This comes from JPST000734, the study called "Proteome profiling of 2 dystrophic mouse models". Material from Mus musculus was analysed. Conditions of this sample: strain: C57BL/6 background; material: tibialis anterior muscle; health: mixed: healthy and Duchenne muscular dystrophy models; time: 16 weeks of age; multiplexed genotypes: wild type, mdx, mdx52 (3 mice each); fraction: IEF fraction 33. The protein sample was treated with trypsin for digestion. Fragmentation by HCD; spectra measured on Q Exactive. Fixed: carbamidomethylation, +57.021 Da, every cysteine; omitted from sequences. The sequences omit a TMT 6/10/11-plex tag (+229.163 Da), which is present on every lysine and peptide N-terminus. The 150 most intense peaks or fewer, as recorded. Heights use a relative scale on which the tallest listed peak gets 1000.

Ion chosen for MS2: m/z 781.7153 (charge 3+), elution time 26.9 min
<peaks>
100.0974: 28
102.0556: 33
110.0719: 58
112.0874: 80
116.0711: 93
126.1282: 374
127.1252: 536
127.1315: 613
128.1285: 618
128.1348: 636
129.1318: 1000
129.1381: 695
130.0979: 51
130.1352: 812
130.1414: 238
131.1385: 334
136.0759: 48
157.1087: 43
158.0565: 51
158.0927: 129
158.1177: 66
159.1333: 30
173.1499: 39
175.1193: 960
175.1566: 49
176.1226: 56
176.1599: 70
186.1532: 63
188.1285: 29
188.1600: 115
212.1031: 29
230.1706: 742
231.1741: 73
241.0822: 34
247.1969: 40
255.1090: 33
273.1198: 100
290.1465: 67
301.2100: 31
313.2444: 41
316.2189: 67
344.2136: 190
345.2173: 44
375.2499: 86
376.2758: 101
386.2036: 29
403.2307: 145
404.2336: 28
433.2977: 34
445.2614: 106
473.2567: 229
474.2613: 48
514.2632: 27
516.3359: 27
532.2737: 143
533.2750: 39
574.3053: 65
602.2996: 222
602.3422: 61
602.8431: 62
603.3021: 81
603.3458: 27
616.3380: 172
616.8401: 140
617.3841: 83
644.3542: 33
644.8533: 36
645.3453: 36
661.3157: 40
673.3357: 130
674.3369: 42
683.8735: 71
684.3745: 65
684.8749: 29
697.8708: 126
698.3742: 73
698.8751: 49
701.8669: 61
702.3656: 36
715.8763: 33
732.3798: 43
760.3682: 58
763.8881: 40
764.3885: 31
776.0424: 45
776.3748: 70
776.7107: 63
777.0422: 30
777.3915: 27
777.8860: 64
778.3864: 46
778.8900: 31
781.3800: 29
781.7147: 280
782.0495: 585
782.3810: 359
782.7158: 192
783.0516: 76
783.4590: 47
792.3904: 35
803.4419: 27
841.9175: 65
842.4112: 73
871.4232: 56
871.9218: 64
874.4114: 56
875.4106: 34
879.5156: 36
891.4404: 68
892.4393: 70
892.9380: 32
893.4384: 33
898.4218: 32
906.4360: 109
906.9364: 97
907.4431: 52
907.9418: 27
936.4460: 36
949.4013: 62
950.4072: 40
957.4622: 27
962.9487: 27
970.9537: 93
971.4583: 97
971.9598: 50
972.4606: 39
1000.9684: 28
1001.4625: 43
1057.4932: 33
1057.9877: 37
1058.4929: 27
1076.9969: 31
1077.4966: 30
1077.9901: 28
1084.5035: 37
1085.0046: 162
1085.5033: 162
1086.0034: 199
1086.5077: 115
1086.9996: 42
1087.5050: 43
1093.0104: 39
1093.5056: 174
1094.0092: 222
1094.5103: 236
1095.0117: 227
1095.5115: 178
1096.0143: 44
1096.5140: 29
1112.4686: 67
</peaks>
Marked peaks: 175.12 = y1 | 290.15 = y2 | 403.23 = y3 | 532.27 = y4 | 661.32 = y5 | 949.40 = y7 | 1112.47 = y8 | 792.39 = y10^2 | 871.42 = y12^2 | 344.21 = b1 | 473.26 = b2 | 602.30 = b3 | 673.34 = b4 | 760.37 = b5 | 874.41 = b6 | 616.34 = b7^2 | 697.87 = b8^2 | 777.89 = b9^2 | 841.92 = b10^2 | 906.44 = b11^2 | 970.95 = b12^2 | 1085.00 = b14^2 | 157.11 = y1-18 | 158.09 = y1-17 | 273.12 = y2-17 | 386.20 = y3-17 | 514.26 = y4-18 | 316.22 = a1 | 445.26 = a2 | 574.31 = a3 | 645.35 = a4 | 776.04 = precursor-17^3 | 781.71 = precursor^3 | 102.06 = immonium E | 112.09 = immonium R-17 | 136.08 = immonium Y | 230.17 = intact tag | 126.13 = tag reporter | 127.13 = tag reporter | 127.13 = tag reporter | 128.13 = tag reporter | 128.13 = tag reporter | 129.13 = tag reporter | 129.14 = tag reporter | 130.14 = tag reporter | 130.14 = tag reporter | 131.14 = tag reporter | 176.12 = y1 isotope | 231.17 = intact tag isotope | 345.22 = b1 isotope | 404.23 = y3 isotope | 474.26 = b2 isotope | 533.28 = y4 isotope | 603.30 = b3 isotope | 616.84 = b7^2 isotope | 674.34 = b4 isotope | 698.37 = b8^2 isotope | 698.88 = b8^2 2nd isotope | 776.37 = precursor-17^3 isotope | 776.71 = precursor-17^3 2nd isotope | 777.04 = precursor-17^3 3rd isotope | 778.39 = b9^2 isotope | 778.89 = b9^2 2nd isotope | 782.05 = precursor^3 isotope | 782.38 = precursor^3 2nd isotope | 782.72 = precursor^3 3rd isotope | 871.92 = y12^2 isotope | 875.41 = b6 isotope | 906.94 = b11^2 isotope | 907.44 = b11^2 2nd isotope | 907.94 = b11^2 3rd isotope | 950.41 = y7 isotope | 971.46 = b12^2 isotope | 971.96 = b12^2 2nd isotope | 972.46 = b12^2 3rd isotope | 1085.50 = b14^2 isotope | 1086.00 = b14^2 2nd isotope | 1086.51 = b14^2 3rd isotope
Sequence: NEEASNKYCQEELDR
Confidence: firm, 99%
Also possible: nothing close
PTMs: only the fixed ones; Chemical formula: C91[13C]8H157N25[15N]2O36S; Error: +1.1 ppm; Explained intensity: 77%; Backbone bonds with an ion: 14 of 14; Residues the ladder does not order: none